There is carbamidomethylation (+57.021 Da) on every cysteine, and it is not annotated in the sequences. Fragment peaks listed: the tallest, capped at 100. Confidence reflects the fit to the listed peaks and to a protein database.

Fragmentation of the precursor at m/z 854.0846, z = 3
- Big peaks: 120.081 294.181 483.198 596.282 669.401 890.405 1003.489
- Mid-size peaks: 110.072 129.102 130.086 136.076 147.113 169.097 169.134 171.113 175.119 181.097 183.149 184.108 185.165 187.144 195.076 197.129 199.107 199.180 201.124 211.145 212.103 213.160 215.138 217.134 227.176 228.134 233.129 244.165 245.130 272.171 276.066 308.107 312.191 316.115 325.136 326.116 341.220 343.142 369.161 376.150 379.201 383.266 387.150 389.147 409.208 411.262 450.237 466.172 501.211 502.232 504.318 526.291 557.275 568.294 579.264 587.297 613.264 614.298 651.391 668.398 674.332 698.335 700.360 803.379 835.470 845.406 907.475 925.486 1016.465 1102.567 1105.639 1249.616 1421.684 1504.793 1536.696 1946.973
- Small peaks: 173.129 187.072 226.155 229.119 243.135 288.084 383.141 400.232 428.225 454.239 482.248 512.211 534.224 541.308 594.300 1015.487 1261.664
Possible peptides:
1. NPMGTIPTLVDGDFVISESHATMK, 0.99
Modified residues: none; Chemical formula: C111H178N28O37S2; Monoisotopic mass: 2559.2349 Da; Precursor error: -1.1 ppm; Share of listed intensity explained: 59%; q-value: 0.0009; Observed mass: 2559.232 Da; Residues whose order the peaks leave open: N1-P2, G4-T5, P7-L9, G12-D13, T22-M23
Interpreted peaks: 147.113: y1 | 379.201: y3 | 450.237: y4 | 587.297: y5 | 674.332: y6 | 803.379: y7 | 890.405: y8 | 1003.489: y9 | 1102.567: y10 | 1249.616: y11 | 1421.684: y13 | 1536.696: y14 | 1946.973: y18 | 212.103: b2 | 343.142: b3 | 501.211: b5 | 614.298: b6 | 925.486: b9 | 129.102: y1-H2O | 130.086: y1-NH3 | 181.097: y3-H2O^2+ | 195.076: b2-NH3 | 325.136: b3-H2O | 326.116: b3-NH3 | 383.141: b4-NH3 | 483.198: b5-H2O | 596.282: b6-H2O | 907.475: b9-H2O | 184.108: a2 | 171.113: PT-CO internal | 173.129: IS-CO internal | 183.149: IP-CO internal | 185.165: LV-CO internal | 187.144: TI-CO internal | 197.129: TI-H2O internal | 199.107: PT internal | 201.124: IS internal | 211.145: IP internal | 213.160: LV internal | 215.138: TI internal | 288.084: DGD internal | 294.181: TIP-H2O internal | 312.191: TIP internal | 387.150: VDGD internal | 411.262: PTLV internal | 526.291: PTLVD internal | 110.072: imm. H | 120.081: imm. F

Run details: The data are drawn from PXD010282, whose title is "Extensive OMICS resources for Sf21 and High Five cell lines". The study's record names Spodoptera frugiperda and Trichoplusia ni. Experimental condition: strain: Sf21; material: cells; extract: tryptic peptides, high pH reversed-phase prefractionated; method: MaxQuant Andromeda peak list, HCD FTMS. The sample was digested using trypsin. The software merged each recognised isotope cluster into one peak at charge 1.